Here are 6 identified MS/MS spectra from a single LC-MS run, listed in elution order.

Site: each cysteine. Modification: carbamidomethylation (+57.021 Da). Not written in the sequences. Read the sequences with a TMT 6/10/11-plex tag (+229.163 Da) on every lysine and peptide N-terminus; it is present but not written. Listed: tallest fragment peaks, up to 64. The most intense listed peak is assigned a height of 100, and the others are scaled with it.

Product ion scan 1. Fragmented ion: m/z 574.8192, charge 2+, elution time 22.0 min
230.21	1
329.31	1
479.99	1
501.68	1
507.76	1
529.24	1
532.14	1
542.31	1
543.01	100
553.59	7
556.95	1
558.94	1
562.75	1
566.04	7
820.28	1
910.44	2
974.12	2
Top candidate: VAAM[+15.9949]LQDR (probable, 90%)
Elemental formula: C45[13C]4H86N13[15N]O15S; Precursor mass error: +1.4 ppm; Species: Homo sapiens; Observed mass: 1147.624 Da; Residues the ladder does not order: V1-R8
Fragment annotation: none made

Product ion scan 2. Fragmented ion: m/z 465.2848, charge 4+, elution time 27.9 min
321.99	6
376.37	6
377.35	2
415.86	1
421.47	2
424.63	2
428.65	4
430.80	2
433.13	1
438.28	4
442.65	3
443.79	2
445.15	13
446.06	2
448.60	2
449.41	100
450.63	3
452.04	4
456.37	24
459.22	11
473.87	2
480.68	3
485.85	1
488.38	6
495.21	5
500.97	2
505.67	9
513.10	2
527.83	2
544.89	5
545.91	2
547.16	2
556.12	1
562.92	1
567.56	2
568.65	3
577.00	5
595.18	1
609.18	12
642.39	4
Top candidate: KLM[+15.9949]QLQHEK (secure, 98%)
Elemental formula: C74[13C]12H147N18[15N]3O21S; Precursor mass error: -0.7 ppm; Species: Homo sapiens; Observed mass: 1857.110 Da; Residues the ladder does not order: K1-Q6, H7-E8
Fragment annotation:
321.99	6	none
376.37	6	y1
377.35	2	y1 isotope
415.86	1	none
421.47	2	none
424.63	2	none
428.65	4	none
430.80	2	none
433.13	1	none
438.28	4	none
442.65	3	none
443.79	2	none
445.15	13	none
446.06	2	none
448.60	2	none
449.41	100	none
450.63	3	none
452.04	4	none
456.37	24	none
459.22	11	none
473.87	2	none
480.68	3	none
485.85	1	none
488.38	6	none
495.21	5	none
500.97	2	none
505.67	9	none
513.10	2	none
527.83	2	none
544.89	5	none
545.91	2	none
547.16	2	none
556.12	1	none
562.92	1	none
567.56	2	none
568.65	3	none
577.00	5	none
595.18	1	none
609.18	12	b6++
642.39	4	y3

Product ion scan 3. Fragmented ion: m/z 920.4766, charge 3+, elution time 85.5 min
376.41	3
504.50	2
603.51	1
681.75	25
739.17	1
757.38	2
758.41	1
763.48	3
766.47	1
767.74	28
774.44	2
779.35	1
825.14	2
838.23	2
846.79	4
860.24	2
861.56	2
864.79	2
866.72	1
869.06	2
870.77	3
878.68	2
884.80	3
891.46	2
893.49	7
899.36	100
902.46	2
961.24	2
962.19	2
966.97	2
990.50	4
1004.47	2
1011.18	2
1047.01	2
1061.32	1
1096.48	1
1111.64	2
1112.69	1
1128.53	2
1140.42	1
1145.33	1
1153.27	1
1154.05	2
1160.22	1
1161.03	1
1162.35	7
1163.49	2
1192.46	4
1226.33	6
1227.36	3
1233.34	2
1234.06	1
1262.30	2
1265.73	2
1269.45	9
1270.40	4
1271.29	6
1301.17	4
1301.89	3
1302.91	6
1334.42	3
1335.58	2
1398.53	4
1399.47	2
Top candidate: CM[+15.9949]TTVSWDGDKLQCVQK (secure, 99%)
Elemental formula: C109[13C]12H198N27[15N]3O36S3; Precursor mass error: +0.7 ppm; Species: Homo sapiens; Observed mass: 2758.408 Da; Residues the ladder does not order: C1-V5, S6-W7, G9-D10, L12-Q13, C14-Q16
Fragment annotation:
376.41	3	y1
504.50	2	none
603.51	1	none
681.75	25	y7++
739.17	1	none
757.38	2	none
758.41	1	none
763.48	3	y4
766.47	1	none
767.74	28	y9++
774.44	2	none
779.35	1	none
825.14	2	y10++
838.23	2	b5
846.79	4	none
860.24	2	none
861.56	2	none
864.79	2	none
866.72	1	none
869.06	2	none
870.77	3	none
878.68	2	b11++
884.80	3	none
891.46	2	none
893.49	7	none
899.36	100	none
902.46	2	none
961.24	2	none
962.19	2	none
966.97	2	none
990.50	4	none
1004.47	2	none
1011.18	2	none
1047.01	2	none
1061.32	1	none
1096.48	1	none
1111.64	2	none
1112.69	1	none
1128.53	2	none
1140.42	1	none
1145.33	1	none
1153.27	1	none
1154.05	2	none
1160.22	1	none
1161.03	1	none
1162.35	7	none
1163.49	2	none
1192.46	4	b16++
1226.33	6	b8
1227.36	3	b8 isotope
1233.34	2	none
1234.06	1	none
1262.30	2	none
1265.73	2	none
1269.45	9	none
1270.40	4	none
1271.29	6	none
1301.17	4	none
1301.89	3	none
1302.91	6	none
1334.42	3	none
1335.58	2	none
1398.53	4	b10
1399.47	2	b10 isotope

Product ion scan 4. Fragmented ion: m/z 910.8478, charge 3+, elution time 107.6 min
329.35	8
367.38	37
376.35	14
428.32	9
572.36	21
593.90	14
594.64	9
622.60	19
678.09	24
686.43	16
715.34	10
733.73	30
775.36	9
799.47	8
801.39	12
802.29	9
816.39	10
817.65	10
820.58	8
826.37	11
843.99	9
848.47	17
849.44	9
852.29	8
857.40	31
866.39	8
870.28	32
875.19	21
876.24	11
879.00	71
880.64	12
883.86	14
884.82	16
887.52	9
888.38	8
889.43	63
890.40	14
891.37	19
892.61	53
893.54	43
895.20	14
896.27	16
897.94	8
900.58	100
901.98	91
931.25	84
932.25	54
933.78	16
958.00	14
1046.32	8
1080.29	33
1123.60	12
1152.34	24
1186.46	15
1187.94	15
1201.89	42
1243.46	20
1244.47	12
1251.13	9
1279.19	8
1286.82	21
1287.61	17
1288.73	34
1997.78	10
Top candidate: VVGSPFDPTTEQGPQIDKK (secure, 99%)
Elemental formula: C114[13C]12H203N26[15N]3O37; Precursor mass error: +0.3 ppm; Species: Homo sapiens; Observed mass: 2729.522 Da; Residues the ladder does not order: P5-F6, T10-E11, P14-I16
Fragment annotation:
329.35	8	b1
367.38	37	y2++
376.35	14	y1
428.32	9	b2
572.36	21	b4
593.90	14	y6++
594.64	9	none
622.60	19	y7++
678.09	24	none
686.43	16	y8++
715.34	10	none
733.73	30	y2
775.36	9	none
799.47	8	b6-NH3
801.39	12	y10++
802.29	9	none
816.39	10	b6
817.65	10	none
820.58	8	none
826.37	11	none
843.99	9	none
848.47	17	y3
849.44	9	y3 isotope
852.29	8	y11++
857.40	31	none
866.39	8	none
870.28	32	none
875.19	21	none
876.24	11	none
879.00	71	none
880.64	12	none
883.86	14	none
884.82	16	none
887.52	9	none
888.38	8	none
889.43	63	none
890.40	14	none
891.37	19	none
892.61	53	none
893.54	43	none
895.20	14	none
896.27	16	none
897.94	8	none
900.58	100	y12++
901.98	91	none
931.25	84	b7
932.25	54	b7 isotope
933.78	16	none
958.00	14	y13++
1046.32	8	none
1080.29	33	y15++
1123.60	12	y16++
1152.34	24	y17++
1186.46	15	y6
1187.94	15	none
1201.89	42	y18++
1243.46	20	y7
1244.47	12	y7 isotope
1251.13	9	none
1279.19	8	none
1286.82	21	none
1287.61	17	none
1288.73	34	none
1997.78	10	b17

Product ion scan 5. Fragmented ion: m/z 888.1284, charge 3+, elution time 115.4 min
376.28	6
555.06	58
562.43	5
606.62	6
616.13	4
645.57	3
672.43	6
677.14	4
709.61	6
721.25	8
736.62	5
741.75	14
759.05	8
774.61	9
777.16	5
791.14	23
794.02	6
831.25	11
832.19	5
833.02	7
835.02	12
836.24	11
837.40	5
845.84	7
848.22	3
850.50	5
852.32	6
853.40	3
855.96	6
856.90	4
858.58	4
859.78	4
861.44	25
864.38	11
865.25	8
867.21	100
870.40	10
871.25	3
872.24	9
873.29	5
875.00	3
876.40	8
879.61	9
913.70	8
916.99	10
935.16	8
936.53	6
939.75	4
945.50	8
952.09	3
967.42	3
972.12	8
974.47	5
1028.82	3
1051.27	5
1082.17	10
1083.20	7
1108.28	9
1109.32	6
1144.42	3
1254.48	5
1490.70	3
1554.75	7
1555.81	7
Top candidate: KFMQDPM[+15.9949]EVFVDDETK (secure, 98%)
Elemental formula: C110[13C]12H191N22[15N]3O36S2; Precursor mass error: -0.2 ppm; Species: Homo sapiens; Observed mass: 2661.363 Da; Residues the ladder does not order: K1-Q4, P6-E8, E14-K16
Fragment annotation:
376.28	6	none
555.06	58	b5++
562.43	5	none
606.62	6	none
616.13	4	none
645.57	3	none
672.43	6	none
677.14	4	none
709.61	6	none
721.25	8	y4
736.62	5	none
741.75	14	b8++
759.05	8	none
774.61	9	none
777.16	5	none
791.14	23	b9++
794.02	6	none
831.25	11	none
832.19	5	none
833.02	7	none
835.02	12	y12++
836.24	11	none
837.40	5	none
845.84	7	none
848.22	3	b3-NH3
850.50	5	none
852.32	6	none
853.40	3	none
855.96	6	none
856.90	4	none
858.58	4	none
859.78	4	none
861.44	25	none
864.38	11	b10++
865.25	8	none
867.21	100	none
870.40	10	none
871.25	3	none
872.24	9	none
873.29	5	none
875.00	3	none
876.40	8	none
879.61	9	none
913.70	8	b11++
916.99	10	none
935.16	8	y6
936.53	6	none
939.75	4	none
945.50	8	none
952.09	3	none
967.42	3	none
972.12	8	none
974.47	5	none
1028.82	3	b13++
1051.27	5	none
1082.17	10	y7
1083.20	7	y7 isotope
1108.28	9	b5
1109.32	6	b5 isotope
1144.42	3	none
1254.48	5	none
1490.70	3	none
1554.75	7	none
1555.81	7	none

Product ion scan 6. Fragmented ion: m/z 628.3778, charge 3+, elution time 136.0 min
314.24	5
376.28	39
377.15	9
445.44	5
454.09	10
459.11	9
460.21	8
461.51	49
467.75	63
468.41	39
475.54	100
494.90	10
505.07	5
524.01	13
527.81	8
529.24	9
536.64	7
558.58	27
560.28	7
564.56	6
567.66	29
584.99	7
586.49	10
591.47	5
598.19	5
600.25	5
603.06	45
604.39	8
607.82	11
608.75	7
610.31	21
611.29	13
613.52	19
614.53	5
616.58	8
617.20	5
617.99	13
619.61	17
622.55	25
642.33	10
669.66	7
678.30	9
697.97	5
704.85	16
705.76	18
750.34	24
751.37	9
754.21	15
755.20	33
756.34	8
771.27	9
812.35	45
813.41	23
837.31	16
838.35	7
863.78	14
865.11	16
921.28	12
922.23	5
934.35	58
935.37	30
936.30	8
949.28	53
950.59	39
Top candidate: LGELLGHPSFQVK (secure, 99%)
Elemental formula: C82[13C]8H145N19[15N]2O22; Precursor mass error: +1.8 ppm; Species: Homo sapiens; Observed mass: 1882.112 Da; Residues the ladder does not order: G2-E3
Fragment annotation:
314.24	5	none
376.28	39	y1
377.15	9	y1 isotope
445.44	5	none
454.09	10	none
459.11	9	none
460.21	8	none
461.51	49	none
467.75	63	y6++
468.41	39	none
475.54	100	b7++
494.90	10	none
505.07	5	none
524.01	13	b8++
527.81	8	none
529.24	9	b3
536.64	7	none
558.58	27	none
560.28	7	none
564.56	6	y8++
567.66	29	b9++
584.99	7	none
586.49	10	none
591.47	5	none
598.19	5	none
600.25	5	none
603.06	45	y3
604.39	8	none
607.82	11	none
608.75	7	none
610.31	21	none
611.29	13	none
613.52	19	none
614.53	5	none
616.58	8	none
617.20	5	none
617.99	13	none
619.61	17	none
622.55	25	parent-H2O+++
642.33	10	b4
669.66	7	none
678.30	9	none
697.97	5	none
704.85	16	b11++
705.76	18	none
750.34	24	y4
751.37	9	y4 isotope
754.21	15	b12++
755.20	33	b5
756.34	8	b5 isotope
771.27	9	y12++
812.35	45	b6
813.41	23	b6 isotope
837.31	16	y5
838.35	7	y5 isotope
863.78	14	none
865.11	16	none
921.28	12	none
922.23	5	none
934.35	58	y6
935.37	30	y6 isotope
936.30	8	none
949.28	53	b7
950.59	39	none

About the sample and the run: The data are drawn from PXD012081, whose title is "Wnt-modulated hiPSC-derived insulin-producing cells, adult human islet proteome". Origin (species): Homo sapiens. Recorded for this sample: run type: fraction series; material: hiPSC-derived pancreatic endocrine cells and adult pancreatic islets (mixed in TMT pool); extract: basic pH reversed-phase peptide fraction. The proteins had been digested by trypsin. Instrument: Orbitrap Fusion (fragmentation by CID). MS2 resolution: low (0.5 m/z tolerance).